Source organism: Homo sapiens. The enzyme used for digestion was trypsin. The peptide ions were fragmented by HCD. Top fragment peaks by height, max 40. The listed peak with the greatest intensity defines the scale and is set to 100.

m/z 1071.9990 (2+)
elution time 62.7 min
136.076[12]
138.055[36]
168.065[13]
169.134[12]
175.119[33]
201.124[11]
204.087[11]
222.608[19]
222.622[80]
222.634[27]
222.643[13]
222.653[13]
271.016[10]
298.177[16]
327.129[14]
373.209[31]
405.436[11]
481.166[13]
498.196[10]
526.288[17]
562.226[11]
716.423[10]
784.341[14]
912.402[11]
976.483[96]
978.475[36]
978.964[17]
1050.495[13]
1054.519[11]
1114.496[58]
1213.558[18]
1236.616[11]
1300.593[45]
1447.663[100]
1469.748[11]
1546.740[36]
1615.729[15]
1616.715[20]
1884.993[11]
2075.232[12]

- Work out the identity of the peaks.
  y1 175.119
y6 784.341
y7 912.402
y9 1114.496
y10 1213.558
y11 1300.593
y12 1447.663
y13 1546.740
b5 498.196
b5-NH3 481.166
internal PND 327.129
Y immonium 136.076

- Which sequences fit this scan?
  NGPNDVVFSVTTQYQGTC[+57.0215]R 0.99